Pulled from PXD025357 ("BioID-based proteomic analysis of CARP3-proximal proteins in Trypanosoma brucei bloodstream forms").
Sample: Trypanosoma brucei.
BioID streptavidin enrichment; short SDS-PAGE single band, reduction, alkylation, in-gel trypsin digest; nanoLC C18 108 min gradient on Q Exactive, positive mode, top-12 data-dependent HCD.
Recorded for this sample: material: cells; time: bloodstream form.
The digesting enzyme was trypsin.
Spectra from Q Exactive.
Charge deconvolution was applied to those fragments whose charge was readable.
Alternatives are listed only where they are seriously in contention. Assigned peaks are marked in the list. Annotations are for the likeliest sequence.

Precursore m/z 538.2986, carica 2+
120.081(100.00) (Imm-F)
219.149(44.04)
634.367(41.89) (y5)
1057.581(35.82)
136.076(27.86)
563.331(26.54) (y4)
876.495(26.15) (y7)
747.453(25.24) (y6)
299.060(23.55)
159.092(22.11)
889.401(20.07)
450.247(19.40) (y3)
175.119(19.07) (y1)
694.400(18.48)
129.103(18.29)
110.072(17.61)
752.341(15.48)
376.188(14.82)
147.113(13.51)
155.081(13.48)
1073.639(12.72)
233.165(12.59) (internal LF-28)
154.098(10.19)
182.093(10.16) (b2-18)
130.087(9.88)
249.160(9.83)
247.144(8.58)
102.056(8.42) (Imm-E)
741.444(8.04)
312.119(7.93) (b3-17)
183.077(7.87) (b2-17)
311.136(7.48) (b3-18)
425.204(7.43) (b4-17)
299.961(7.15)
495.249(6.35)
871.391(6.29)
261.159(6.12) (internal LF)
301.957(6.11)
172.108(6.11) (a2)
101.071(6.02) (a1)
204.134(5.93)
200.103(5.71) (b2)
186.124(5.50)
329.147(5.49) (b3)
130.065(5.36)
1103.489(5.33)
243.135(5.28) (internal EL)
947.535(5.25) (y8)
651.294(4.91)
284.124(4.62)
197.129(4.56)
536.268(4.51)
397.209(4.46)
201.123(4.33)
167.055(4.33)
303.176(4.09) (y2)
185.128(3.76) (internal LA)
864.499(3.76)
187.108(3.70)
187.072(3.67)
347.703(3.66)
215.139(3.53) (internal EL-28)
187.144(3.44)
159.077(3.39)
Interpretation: QAELALFQR - 99%
Modifications: none
Formula: C48H78N14O14
Error: +0.4 ppm
Share of listed intensity explained: 45%
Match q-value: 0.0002
Protein match: Intraflagellar transport protein 80 (Tb10.61.1560, Q388A9)
Position in protein: 674-682
Neutral mass: 1074.583 Da